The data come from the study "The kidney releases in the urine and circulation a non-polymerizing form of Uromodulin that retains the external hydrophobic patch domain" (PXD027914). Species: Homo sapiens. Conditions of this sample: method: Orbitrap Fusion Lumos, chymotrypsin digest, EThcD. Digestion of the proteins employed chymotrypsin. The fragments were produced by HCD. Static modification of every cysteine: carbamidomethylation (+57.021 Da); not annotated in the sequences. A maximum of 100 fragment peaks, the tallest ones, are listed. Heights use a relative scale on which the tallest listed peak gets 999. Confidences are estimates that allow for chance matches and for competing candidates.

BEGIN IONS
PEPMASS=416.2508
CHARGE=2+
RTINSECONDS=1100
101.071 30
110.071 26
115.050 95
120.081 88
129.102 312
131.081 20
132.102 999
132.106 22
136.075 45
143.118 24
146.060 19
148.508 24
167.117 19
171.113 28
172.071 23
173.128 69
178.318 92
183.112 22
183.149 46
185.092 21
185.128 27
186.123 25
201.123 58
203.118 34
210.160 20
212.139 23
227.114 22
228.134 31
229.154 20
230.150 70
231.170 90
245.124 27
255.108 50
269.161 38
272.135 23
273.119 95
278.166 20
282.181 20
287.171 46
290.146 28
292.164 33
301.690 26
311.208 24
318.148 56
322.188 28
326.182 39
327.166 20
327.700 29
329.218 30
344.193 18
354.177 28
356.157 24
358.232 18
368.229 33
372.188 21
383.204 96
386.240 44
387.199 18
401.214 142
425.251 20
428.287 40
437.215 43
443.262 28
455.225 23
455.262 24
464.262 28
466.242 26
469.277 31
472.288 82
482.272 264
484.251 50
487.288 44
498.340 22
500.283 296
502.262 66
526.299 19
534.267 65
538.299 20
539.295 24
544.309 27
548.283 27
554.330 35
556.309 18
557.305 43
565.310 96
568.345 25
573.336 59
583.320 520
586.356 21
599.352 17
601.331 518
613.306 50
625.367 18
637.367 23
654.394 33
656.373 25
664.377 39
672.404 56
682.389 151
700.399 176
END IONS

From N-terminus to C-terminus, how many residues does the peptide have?
The peptide is 9 residues long.

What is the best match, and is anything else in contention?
{"GGGTKVTVL": "very high"}

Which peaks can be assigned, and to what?
115.050 -> b2+, 132.102 -> y1+, 172.071 -> b3+, 173.128 -> internal-VT-CO, 183.112 -> internal-VT-H2O, 201.123 -> internal-VT, 212.139 -> internal-TK-H2O, 230.150 -> internal-TK, 231.170 -> y2+, 245.124 -> a4+, 255.108 -> b4-H2O+, 269.161 -> internal-GTK-H2O, 273.119 -> b4+, 287.171 -> internal-GTK, 292.164 -> b7-H2O++, 311.208 -> internal-TKV-H2O, 329.218 -> internal-TKV, 344.193 -> internal-GGTK, 383.204 -> b5-H2O+, 386.240 -> internal-GTKV, 401.214 -> b5+, 428.287 -> internal-KVTV, 472.288 -> a6+, 482.272 -> b6-H2O+, 500.283 -> b6+, 573.336 -> a7+, 583.320 -> b7-H2O+, 601.331 -> b7+, 672.404 -> a8+, 682.389 -> b8-H2O+, 700.399 -> b8+

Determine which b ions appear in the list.
b2, b3, b4, b5, b6, b7 and b8.

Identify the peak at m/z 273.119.
The ion observed at m/z 273.119 is b4+. It represents the first 4 residues (GGGT), charge 1+.